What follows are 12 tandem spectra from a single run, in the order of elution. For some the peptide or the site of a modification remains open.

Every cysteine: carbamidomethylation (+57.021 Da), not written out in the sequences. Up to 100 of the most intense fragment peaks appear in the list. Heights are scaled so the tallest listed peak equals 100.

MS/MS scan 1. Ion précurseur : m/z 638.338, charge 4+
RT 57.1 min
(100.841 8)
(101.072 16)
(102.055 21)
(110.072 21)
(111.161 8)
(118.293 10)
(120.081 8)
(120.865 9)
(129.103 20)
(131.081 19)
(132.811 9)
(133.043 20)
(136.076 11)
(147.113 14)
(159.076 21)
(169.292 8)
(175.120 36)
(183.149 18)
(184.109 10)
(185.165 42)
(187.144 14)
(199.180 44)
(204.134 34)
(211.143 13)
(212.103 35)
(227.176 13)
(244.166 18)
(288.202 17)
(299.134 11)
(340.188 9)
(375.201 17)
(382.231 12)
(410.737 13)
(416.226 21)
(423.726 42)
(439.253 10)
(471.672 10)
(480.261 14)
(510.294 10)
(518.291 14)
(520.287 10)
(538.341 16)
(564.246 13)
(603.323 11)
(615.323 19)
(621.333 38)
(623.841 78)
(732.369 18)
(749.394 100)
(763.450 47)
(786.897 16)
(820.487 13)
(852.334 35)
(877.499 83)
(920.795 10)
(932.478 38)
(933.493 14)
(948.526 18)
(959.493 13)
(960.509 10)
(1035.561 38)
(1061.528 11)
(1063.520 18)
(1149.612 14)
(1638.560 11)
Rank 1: GAELHLQPLEGGTPNSAGGPGAHILR via the M+1 peak (90%)
Peak annotations: a2 = 101.07, immonium E = 102.06, immonium H = 110.07, GT-CO internal = 131.08, GT internal = 159.08, y1 = 175.12, PL-CO internal = 183.15, PN-CO internal = 184.11, IL-CO internal = 199.18, PL internal = 211.14, PN internal = 212.10, IL internal = 227.18, y2 = 288.20, PNS internal = 299.13, PLE internal = 340.19, b7++ = 375.20, y7++ = 382.23, y8++ = 410.74, y13+++ = 416.23, b8++ = 423.73, y9++ = 439.25, b9++ = 480.26, y11++ = 518.29, y4 = 538.34, b6-H2O = 603.32, y13-NH3++ = 615.32, b6 = 621.33, y13++ = 623.84, b7-NH3 = 732.37, b7 = 749.39, y7 = 763.45, y17-H2O++ = 786.90, y8 = 820.49, y9 = 877.50, y10 = 948.53, y11 = 1035.56, y12 = 1149.61

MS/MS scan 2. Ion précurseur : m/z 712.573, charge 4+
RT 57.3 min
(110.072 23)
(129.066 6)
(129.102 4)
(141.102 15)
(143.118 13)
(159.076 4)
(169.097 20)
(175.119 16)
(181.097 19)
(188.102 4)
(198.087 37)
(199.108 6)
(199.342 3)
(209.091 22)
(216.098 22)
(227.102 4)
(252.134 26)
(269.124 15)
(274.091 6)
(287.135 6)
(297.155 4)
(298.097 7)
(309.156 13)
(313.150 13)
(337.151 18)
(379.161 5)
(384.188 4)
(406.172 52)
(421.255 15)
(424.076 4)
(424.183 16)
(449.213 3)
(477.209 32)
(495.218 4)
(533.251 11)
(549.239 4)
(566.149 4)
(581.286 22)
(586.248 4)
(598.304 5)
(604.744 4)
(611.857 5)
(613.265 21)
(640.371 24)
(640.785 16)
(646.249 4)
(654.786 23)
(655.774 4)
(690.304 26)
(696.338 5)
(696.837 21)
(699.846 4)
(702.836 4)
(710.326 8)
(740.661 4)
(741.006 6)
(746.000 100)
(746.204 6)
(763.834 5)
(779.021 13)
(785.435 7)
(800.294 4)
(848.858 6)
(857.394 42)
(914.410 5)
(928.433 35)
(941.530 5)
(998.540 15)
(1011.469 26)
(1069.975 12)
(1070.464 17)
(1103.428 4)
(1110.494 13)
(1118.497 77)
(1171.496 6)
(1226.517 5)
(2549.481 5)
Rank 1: EPAGSAVPAQSRPCVDCHAFEFMQR (99%)
Peak annotations: immonium H = 110.07, AG internal = 129.07, PA-CO internal = 141.10, SA internal = 159.08, PA internal = 169.10, y1 = 175.12, QS-CO internal = 188.10, QS-H2O internal = 198.09, a2 = 199.11, b2-H2O = 209.09, QS internal = 216.10, b2 = 227.10, AQS-H2O internal = 269.12, AQS internal = 287.14, PAQ internal = 297.16, CH internal = 298.10, PAGS internal = 313.15, b4-H2O = 337.15, PAQS internal = 384.19, b5-H2O = 424.18, b6-H2O = 495.22, y8++ = 533.25, y4 = 581.29, y9++ = 613.27, y5 = 710.33, y18+++ = 746.00, y19+++ = 779.02, y13++ = 848.86, y6 = 857.39, y7 = 928.43, y17++ = 1069.98, y18++ = 1118.50

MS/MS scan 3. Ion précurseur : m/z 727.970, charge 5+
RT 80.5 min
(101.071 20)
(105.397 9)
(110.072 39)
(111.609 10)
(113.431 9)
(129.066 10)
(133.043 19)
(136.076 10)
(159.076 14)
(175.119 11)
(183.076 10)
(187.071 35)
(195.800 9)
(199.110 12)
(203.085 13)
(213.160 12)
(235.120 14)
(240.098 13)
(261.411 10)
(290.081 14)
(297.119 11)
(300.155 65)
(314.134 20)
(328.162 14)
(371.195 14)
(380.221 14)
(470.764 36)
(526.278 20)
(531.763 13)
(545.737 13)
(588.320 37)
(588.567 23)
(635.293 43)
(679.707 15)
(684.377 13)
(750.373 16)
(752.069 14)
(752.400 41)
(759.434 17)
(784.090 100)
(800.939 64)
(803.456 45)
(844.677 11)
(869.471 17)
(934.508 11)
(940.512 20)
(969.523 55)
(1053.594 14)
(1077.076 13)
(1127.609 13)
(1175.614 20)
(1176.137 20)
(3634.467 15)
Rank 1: DALAQQLCEQGAPTDVTVHPHLAEIHSDSIILR via the M+1 peak (70%) / DALAQQ[Deamidated]LCEQGAPTDVTVHPHLAEIHSDSIILR (5%) / DALAQQLCEQ[Deamidated]GAPTDVTVHPHLAEIHSDSIILR (5%) / DALAQ[Deamidated]QLCEQGAPTDVTVHPHLAEIHSDSIILR (5%)
Peak annotations under the best match: immonium Q = 101.07, immonium H = 110.07, GA internal = 129.07, immonium C(cam) = 133.04, a2 = 159.08, y1 = 175.12, b2 = 187.07, HP internal = 235.12, CE internal = 290.08, b3 = 300.16, PTD internal = 314.13, AQQ internal = 328.16, b4 = 371.20, y8++ = 470.76, y18+++ = 679.71, y21+++ = 784.09, y14++ = 800.94, y7 = 803.46, y15++ = 869.47, y8 = 940.51, y17++ = 969.52, y9 = 1053.59, y21++ = 1175.61

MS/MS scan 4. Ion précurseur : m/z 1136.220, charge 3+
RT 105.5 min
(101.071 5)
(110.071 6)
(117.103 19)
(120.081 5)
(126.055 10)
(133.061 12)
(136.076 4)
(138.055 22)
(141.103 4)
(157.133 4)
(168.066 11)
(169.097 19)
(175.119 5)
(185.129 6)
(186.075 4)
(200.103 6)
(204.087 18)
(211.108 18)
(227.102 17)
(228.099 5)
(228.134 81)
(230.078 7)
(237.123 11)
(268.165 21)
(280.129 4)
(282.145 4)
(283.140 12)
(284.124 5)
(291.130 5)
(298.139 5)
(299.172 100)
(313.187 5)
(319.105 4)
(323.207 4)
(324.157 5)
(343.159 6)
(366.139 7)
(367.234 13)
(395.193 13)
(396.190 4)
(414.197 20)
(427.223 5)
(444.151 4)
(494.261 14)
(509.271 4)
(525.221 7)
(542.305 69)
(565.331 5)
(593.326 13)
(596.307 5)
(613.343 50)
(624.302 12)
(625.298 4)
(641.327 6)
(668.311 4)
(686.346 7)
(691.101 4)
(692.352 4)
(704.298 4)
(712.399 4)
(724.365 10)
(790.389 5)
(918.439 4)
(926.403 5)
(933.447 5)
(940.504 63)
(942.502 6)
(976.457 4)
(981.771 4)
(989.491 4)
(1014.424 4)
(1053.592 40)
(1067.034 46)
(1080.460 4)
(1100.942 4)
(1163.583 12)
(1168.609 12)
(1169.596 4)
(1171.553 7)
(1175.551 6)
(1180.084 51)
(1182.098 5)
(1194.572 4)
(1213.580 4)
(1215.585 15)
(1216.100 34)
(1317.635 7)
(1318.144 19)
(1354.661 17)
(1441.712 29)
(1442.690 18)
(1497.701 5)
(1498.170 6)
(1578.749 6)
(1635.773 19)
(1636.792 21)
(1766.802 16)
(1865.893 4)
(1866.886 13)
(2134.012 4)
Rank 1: VQALNDMGFAPEPAVVMGHSGEDLPMVAPGNVR via the M+1 peak (90%)
Peak annotations: immonium Q = 101.07, immonium H = 110.07, immonium F = 120.08, AP-CO internal = 141.10, AL-CO internal = 157.13, AP internal = 169.10, y1 = 175.12, AL internal = 185.13, QA internal = 200.10, b2-NH3 = 211.11, PE internal = 227.10, b2 = 228.13, ND internal = 230.08, PAV internal = 268.17, APE-H2O internal = 280.13, b3-NH3 = 282.15, APE internal = 298.14, b3 = 299.17, QAL internal = 313.19, PEP internal = 324.16, LND internal = 343.16, PAVV internal = 367.23, APEP internal = 395.19, ALND internal = 414.20, PEPAV internal = 494.26, b5-NH3 = 509.27, y5 = 542.31, PEPAVV internal = 593.33, y6-NH3 = 596.31, y6 = 613.34, b6-NH3 = 624.30, b6 = 641.33, y7 = 712.40, y18++ = 933.45, y9 = 940.50, b9 = 976.46, y10 = 1053.59, y21++ = 1067.03, y11 = 1168.61, y23-NH3++ = 1171.55, y23++ = 1180.08, y24++ = 1215.59, y26++ = 1317.64, y26++ isotope = 1318.14, y13 = 1354.66, y14 = 1441.71, y29++ = 1497.70, y15 = 1578.75, y16 = 1635.77, y17 = 1766.80, y18 = 1865.89, y18 isotope = 1866.89

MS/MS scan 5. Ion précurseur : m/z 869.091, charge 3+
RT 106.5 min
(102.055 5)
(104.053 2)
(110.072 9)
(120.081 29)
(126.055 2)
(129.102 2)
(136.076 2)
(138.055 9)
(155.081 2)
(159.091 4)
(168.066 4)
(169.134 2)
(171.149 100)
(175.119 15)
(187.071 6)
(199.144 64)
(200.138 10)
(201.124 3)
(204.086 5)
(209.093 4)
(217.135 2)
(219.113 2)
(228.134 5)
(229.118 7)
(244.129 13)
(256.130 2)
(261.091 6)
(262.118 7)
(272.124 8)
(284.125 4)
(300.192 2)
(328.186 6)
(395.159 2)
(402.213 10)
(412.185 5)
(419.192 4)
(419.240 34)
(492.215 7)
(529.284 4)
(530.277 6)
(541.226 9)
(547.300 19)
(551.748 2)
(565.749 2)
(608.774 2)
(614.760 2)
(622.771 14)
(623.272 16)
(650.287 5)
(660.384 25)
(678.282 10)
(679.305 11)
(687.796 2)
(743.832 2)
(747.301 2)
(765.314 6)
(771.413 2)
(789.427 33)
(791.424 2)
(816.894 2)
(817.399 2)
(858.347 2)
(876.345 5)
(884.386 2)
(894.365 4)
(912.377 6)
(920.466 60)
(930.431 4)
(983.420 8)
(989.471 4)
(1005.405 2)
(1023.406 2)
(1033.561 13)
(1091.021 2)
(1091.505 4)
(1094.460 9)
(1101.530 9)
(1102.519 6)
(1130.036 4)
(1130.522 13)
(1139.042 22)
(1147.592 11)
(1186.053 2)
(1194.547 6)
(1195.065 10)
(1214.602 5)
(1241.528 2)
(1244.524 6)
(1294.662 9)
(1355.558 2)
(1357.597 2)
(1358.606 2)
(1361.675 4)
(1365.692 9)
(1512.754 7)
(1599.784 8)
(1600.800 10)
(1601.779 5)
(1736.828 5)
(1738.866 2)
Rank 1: VVEPGEQEHSFAFNIMEIQPFR via the M+1 peak (90%)
Peak annotations: immonium E = 102.06, immonium M = 104.05, immonium H = 110.07, immonium F = 120.08, PG internal = 155.08, a2 = 171.15, y1 = 175.12, GE internal = 187.07, b2 = 199.14, NI-CO internal = 200.14, VE-CO internal = 201.12, FA internal = 219.11, NI internal = 228.13, VE internal = 229.12, ME internal = 261.09, FN internal = 262.12, EPG internal = 284.13, a3 = 300.19, b3 = 328.19, y3-NH3 = 402.21, PGEQ internal = 412.19, y3 = 419.24, y4-H2O = 529.28, y4-NH3 = 530.28, PGEQE internal = 541.23, y4 = 547.30, y5 = 660.38, PGEQEH internal = 678.28, y6-H2O = 771.41, y6 = 789.43, y7 = 920.47, y19-H2O++ = 1130.04, y19-NH3++ = 1130.52, y19++ = 1139.04, y9 = 1147.59, y20-H2O++ = 1194.55, y10 = 1294.66, y11 = 1365.69, y12 = 1512.75

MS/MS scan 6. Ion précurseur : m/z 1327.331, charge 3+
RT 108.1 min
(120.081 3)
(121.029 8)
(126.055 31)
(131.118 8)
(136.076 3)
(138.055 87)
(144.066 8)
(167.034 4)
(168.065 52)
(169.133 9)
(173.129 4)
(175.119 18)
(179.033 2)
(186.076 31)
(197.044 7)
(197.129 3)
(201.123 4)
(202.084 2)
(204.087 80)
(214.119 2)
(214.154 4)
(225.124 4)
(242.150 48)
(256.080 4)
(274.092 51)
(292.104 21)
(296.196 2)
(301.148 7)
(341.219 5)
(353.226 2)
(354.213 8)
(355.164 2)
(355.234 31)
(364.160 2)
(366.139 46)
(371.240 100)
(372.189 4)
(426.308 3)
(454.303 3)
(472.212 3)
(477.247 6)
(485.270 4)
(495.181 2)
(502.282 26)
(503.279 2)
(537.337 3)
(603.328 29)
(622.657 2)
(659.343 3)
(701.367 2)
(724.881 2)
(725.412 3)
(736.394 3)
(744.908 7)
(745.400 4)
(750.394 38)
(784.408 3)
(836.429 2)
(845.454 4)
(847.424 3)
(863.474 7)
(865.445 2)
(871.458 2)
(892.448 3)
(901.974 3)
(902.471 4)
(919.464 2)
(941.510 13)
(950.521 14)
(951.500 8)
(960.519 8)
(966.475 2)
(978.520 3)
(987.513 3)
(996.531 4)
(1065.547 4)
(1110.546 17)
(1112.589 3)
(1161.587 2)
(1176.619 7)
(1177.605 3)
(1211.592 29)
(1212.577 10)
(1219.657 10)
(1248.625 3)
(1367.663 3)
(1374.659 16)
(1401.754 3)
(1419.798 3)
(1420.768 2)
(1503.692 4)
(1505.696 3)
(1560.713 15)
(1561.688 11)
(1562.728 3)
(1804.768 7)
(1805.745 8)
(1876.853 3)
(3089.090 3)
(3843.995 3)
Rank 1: IQLVTSTPHELSISISNVALADEGEYTCSIFTMPVR via the M+1 peak (75%) / IQLVTSTPHELSISISN[Deamidated]VALADEGEYTCSIFTMPVR (15%)
Peak annotations under the best match: immonium F = 120.08, immonium Y = 136.08, PV-CO internal = 169.13, VT-CO internal = 173.13, y1 = 175.12, PV internal = 197.13, VT internal = 201.12, SN internal = 202.08, NV internal = 214.12, a2 = 214.15, b2-NH3 = 225.12, b2 = 242.15, QLV internal = 341.22, y3-H2O = 353.23, y3-NH3 = 354.21, b3 = 355.23, PHE internal = 364.16, y3 = 371.24, SNVA internal = 372.19, a4 = 426.31, b4 = 454.30, PHEL internal = 477.25, y4 = 502.28, b5-H2O = 537.34, y5 = 603.33, b7-H2O = 725.41, b14-H2O++ = 744.91, b14-NH3++ = 745.40, y6 = 750.39, y7 = 863.47, b17-H2O++ = 901.97, b17-NH3++ = 902.47, y8 = 950.52, b18++ = 960.52, b19-NH3++ = 987.51, y9 = 1110.55, y10 = 1211.59, b11 = 1219.66, y11 = 1374.66, b13-H2O = 1401.75, b13 = 1419.80, y12 = 1503.69, y13 = 1560.71, y15 = 1804.77

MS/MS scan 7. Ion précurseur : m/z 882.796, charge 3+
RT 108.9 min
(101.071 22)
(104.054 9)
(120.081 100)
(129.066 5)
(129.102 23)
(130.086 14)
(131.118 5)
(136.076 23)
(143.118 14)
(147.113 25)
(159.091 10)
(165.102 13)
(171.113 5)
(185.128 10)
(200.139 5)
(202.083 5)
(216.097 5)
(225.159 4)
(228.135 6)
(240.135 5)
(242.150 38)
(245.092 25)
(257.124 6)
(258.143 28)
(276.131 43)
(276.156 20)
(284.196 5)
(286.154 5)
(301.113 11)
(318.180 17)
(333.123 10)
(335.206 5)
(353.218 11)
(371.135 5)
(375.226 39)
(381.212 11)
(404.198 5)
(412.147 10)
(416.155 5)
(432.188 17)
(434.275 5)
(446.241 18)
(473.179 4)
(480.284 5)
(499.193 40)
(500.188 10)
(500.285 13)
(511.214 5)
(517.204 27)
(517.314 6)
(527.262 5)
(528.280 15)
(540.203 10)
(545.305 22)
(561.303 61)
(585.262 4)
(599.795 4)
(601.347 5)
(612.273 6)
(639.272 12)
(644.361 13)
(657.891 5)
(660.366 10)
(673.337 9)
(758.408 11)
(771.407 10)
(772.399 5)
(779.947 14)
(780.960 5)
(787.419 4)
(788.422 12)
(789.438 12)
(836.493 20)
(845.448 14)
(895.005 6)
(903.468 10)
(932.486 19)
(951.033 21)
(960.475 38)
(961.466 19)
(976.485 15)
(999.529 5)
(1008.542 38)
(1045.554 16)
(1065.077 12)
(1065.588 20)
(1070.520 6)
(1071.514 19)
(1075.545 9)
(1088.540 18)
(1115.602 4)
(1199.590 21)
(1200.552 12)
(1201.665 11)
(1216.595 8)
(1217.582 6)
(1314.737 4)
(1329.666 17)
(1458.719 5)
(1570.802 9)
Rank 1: GLFQVVSGGMVLQLQQGDQVWVEK via the M+1 peak (80%) / GLFQVVSGGMVLQ[Deamidated]LQQGDQVWVEK (5%)
Peak annotations under the best match: immonium Q = 101.07, immonium M = 104.05, immonium F = 120.08, y1-H2O = 129.10, y1-NH3 = 130.09, a2 = 143.12, y1 = 147.11, immonium W = 159.09, b2 = 171.11, QV-CO internal = 200.14, SGG internal = 202.08, QV internal = 228.14, LQ internal = 242.15, QQ internal = 257.12, y2-H2O = 258.14, FQ internal = 276.13, y2 = 276.16, VW internal = 286.15, QGD internal = 301.11, b3 = 318.18, SGGM internal = 333.12, y3 = 375.23, b4 = 446.24, a5 = 517.31, b5-NH3 = 528.28, b5 = 545.31, y4 = 561.30, y10-H2O++ = 599.80, y5 = 660.37, b8-NH3 = 771.41, b8 = 788.42, b9 = 845.45, y7 = 903.47, y8 = 960.48, b10 = 976.49, y9-H2O = 1070.52, y9-NH3 = 1071.51, b11 = 1075.55, y9 = 1088.54, y10-NH3 = 1199.59, y10 = 1216.60, y11 = 1329.67, y13 = 1570.80

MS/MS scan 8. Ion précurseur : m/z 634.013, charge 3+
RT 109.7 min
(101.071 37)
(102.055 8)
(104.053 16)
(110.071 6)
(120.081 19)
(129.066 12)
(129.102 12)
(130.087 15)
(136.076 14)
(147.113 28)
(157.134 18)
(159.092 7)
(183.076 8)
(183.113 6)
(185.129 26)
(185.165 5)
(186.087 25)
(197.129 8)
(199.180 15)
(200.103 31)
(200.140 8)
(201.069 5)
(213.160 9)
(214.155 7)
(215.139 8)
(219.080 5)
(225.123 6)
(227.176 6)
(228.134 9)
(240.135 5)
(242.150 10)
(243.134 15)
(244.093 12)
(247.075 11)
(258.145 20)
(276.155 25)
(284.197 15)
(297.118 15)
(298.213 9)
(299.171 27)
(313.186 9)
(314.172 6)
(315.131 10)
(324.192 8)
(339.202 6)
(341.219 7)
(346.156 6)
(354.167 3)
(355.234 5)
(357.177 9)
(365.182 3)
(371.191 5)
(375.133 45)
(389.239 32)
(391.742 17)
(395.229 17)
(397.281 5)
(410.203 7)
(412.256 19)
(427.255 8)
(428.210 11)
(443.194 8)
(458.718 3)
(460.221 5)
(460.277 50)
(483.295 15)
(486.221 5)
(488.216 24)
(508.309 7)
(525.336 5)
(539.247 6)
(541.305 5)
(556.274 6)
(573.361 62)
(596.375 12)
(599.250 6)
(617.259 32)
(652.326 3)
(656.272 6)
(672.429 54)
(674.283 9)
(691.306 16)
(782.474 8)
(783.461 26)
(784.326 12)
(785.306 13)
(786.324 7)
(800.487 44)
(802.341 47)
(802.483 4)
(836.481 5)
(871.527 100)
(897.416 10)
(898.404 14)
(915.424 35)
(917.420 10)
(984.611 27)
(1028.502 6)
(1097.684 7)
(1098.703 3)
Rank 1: MDQLEGQLLAQVLALEK via the M+1 peak (90%)
Peak annotations: immonium Q = 101.07, immonium E = 102.06, immonium M = 104.05, y1-H2O = 129.10, y1-NH3 = 130.09, y1 = 147.11, LA-CO internal = 157.13, LA internal = 185.13, VL-CO internal = 185.17, GQ internal = 186.09, LL-CO internal = 199.18, AQ internal = 200.10, QV-CO internal = 200.14, VL internal = 213.16, QL-CO internal = 214.16, LE-CO internal = 215.14, a2 = 219.08, LE-H2O internal = 225.12, LL internal = 227.18, QV internal = 228.13, QL internal = 242.15, LE internal = 243.13, DQ internal = 244.09, b2 = 247.08, y2-H2O = 258.15, y2 = 276.16, VLA internal = 284.20, EGQ-H2O internal = 297.12, LLA internal = 298.21, GQL internal = 299.17, LAQ internal = 313.19, ALE internal = 314.17, EGQ internal = 315.13, QVL internal = 341.22, QLL internal = 355.23, DQL internal = 357.18, QLE internal = 371.19, b3 = 375.13, y3 = 389.24, y7-H2O++ = 391.74, VLAL internal = 397.28, GQLL internal = 412.26, LALE internal = 427.26, a4 = 460.22, y4 = 460.28, DQLE internal = 486.22, b4 = 488.22, y5 = 573.36, b5-H2O = 599.25, b5 = 617.26, b6-H2O = 656.27, y6 = 672.43, b6 = 674.28, y7-H2O = 782.47, y7-NH3 = 783.46, b7-H2O = 784.33, b7-NH3 = 785.31, y7 = 800.49, b7 = 802.34, y8 = 871.53, b8-H2O = 897.42, b8-NH3 = 898.40, b8 = 915.42, y9 = 984.61, b9 = 1028.50, y10 = 1097.68

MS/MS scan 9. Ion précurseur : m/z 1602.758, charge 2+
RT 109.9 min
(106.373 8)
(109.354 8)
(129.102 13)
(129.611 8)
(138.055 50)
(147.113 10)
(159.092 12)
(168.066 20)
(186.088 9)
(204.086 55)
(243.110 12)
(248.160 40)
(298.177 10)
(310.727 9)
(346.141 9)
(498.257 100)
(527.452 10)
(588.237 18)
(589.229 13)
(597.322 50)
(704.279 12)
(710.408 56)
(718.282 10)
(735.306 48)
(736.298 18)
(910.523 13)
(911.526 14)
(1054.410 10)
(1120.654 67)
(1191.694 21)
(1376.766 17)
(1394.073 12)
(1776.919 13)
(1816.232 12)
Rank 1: EYANQFMWEYSTNYGQAPLSLLVSYTK via the M+1 peak (90%)
Peak annotations: y1-H2O = 129.10, y1 = 147.11, immonium W = 159.09, AN internal = 186.09, NQ internal = 243.11, y2 = 248.16, PLS internal = 298.18, b3-H2O = 346.14, y4 = 498.26, b5-H2O = 588.24, b5-NH3 = 589.23, y5 = 597.32, y6 = 710.41, b6-H2O = 735.31, b6-NH3 = 736.30, y8 = 910.52, y8 isotope = 911.53, y10 = 1120.65, y11 = 1191.69, y13 = 1376.77

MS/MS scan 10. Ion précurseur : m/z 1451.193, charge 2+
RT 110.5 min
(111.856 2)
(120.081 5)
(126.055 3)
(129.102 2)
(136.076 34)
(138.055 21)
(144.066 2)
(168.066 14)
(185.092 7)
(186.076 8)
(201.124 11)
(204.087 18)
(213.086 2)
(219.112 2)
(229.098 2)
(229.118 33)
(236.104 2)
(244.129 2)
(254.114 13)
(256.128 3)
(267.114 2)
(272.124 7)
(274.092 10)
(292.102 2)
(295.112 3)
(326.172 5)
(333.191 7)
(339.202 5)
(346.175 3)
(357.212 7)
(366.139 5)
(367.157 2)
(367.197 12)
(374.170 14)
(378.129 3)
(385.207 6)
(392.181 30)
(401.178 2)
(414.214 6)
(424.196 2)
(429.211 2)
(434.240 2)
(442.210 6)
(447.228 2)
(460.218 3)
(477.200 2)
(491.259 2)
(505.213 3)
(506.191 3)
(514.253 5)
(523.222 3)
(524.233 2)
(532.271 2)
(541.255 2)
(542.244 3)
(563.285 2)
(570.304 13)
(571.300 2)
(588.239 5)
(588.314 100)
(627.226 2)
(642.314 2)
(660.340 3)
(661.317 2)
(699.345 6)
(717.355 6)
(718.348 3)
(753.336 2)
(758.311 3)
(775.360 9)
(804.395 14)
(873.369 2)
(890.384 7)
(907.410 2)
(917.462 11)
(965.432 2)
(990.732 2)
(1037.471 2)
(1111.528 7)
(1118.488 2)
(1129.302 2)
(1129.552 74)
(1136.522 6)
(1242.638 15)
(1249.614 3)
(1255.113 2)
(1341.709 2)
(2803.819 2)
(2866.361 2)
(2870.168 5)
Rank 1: EVYMPSSIFQDDFVIPDISEPGTWK via the M+1 peak (90%)
Peak annotations: immonium F = 120.08, y1-H2O = 129.10, immonium Y = 136.08, PS internal = 185.09, a2 = 201.12, PD internal = 213.09, MP internal = 229.10, b2 = 229.12, PSS-H2O internal = 254.11, PGT internal = 256.13, YM-CO internal = 267.11, PSS internal = 272.12, YM internal = 295.11, IPD internal = 326.17, y2 = 333.19, b3-H2O = 374.17, DDF internal = 378.13, PSSI internal = 385.21, b3 = 392.18, y3 = 434.24, PGTW internal = 442.21, DDFV internal = 477.20, y4 = 491.26, b4-H2O = 505.21, FQDD internal = 506.19, b4 = 523.22, PDISE internal = 542.24, y5-H2O = 570.30, y5 = 588.31, PSSIFQ internal = 660.34, y6-H2O = 699.35, y6 = 717.36, y7 = 804.40, b8 = 907.41, y8 = 917.46, y10-H2O = 1111.53, y10 = 1129.55, y11 = 1242.64, y22++ = 1255.11, y12 = 1341.71

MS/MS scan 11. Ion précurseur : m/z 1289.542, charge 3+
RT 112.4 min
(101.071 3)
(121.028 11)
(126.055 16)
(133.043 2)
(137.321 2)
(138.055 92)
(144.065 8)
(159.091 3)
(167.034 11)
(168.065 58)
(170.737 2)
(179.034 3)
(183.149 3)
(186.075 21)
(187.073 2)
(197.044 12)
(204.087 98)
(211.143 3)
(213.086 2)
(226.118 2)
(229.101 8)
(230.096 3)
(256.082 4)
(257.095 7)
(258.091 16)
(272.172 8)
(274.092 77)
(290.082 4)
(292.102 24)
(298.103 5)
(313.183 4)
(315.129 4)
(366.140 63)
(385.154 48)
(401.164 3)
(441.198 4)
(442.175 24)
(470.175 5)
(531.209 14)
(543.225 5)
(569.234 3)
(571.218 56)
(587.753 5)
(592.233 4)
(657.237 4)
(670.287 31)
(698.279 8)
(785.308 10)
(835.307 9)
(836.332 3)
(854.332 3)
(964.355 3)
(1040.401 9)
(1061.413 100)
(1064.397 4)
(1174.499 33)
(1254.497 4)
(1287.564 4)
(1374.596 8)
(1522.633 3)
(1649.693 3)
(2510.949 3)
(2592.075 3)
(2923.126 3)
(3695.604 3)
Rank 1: CLQGEVDCWPLPCPDVECEFSILPENECCPR via the M+1 peak (90%)
Peak annotations: immonium Q = 101.07, a1 = 133.04, immonium W = 159.09, y2 = 272.17, QGE internal = 315.13, b3-NH3 = 385.15, GEVD internal = 401.16, b4-H2O = 441.20, b4-NH3 = 442.18, y8++ = 531.21, PCPDV internal = 569.23, b5-NH3 = 571.22, y9++ = 587.75, y4 = 592.23, b6-NH3 = 670.29, PCPDVE internal = 698.28, b7-NH3 = 785.31, y6 = 835.31, y7 = 964.36, y8 = 1061.41, y9 = 1174.50, y20++ = 1254.50, y10 = 1287.56, y11 = 1374.60

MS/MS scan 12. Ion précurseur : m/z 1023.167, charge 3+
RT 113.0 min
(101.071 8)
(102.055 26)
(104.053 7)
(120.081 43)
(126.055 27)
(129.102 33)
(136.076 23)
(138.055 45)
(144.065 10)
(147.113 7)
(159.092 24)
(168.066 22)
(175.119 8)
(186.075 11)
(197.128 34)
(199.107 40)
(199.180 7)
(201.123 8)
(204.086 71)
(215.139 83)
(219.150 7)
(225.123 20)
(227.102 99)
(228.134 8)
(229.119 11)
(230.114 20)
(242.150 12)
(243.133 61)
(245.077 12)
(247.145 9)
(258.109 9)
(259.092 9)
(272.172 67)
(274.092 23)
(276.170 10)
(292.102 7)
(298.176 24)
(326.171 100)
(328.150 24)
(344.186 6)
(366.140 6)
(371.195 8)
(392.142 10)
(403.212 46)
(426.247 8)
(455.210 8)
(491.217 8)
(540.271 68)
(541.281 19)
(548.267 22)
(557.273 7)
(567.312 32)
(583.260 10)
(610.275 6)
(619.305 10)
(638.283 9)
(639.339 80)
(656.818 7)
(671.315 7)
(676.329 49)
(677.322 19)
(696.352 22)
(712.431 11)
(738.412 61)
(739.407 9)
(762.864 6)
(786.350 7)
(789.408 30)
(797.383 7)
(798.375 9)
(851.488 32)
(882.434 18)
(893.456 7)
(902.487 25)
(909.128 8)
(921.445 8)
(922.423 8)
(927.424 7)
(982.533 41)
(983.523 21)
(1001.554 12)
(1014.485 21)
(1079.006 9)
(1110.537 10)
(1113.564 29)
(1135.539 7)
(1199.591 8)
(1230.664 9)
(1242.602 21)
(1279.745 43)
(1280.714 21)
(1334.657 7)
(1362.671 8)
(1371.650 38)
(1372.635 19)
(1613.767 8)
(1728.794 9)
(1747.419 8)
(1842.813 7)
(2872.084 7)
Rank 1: ELTPEVLQ[Deamidated]EWLDELEEMMLVVHMPR (90%) / ELTPEVLQEWLDELEEMMLVVHMPR via the M+1 peak (10%)
Peak annotations under the best match: a1 = 102.06, immonium M = 104.05, immonium W = 159.09, y1 = 175.12, TP internal = 199.11, EV-CO internal = 201.12, a2 = 215.14, b2-H2O = 225.12, PE internal = 227.10, EV internal = 229.12, b2 = 243.13, DE internal = 245.08, Q[Deamidated]E internal = 259.09, y2 = 272.17, b3-H2O = 326.17, TPE internal = 328.15, b3 = 344.19, y3 = 403.21, y7++ = 426.25, y4 = 540.27, y5 = 639.34, y11-H2O++ = 677.32, y6 = 738.41, y13-H2O++ = 798.38, y7 = 851.49, b8-H2O = 893.46, y15++ = 921.45, y8 = 982.53, y16++ = 1014.49, y17++ = 1079.01, y9 = 1113.56, y10 = 1242.60, y22++ = 1362.67, y11 = 1371.65, y13 = 1613.77, y14 = 1728.79

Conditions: The sample material stems from Homo sapiens. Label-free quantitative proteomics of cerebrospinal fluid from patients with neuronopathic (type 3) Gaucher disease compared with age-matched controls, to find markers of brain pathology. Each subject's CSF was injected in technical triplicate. Recorded for this sample: material: cerebrospinal fluid; method: label-free nanoLC-MS/MS, Q Exactive DDA Top12. Fragmented using HCD.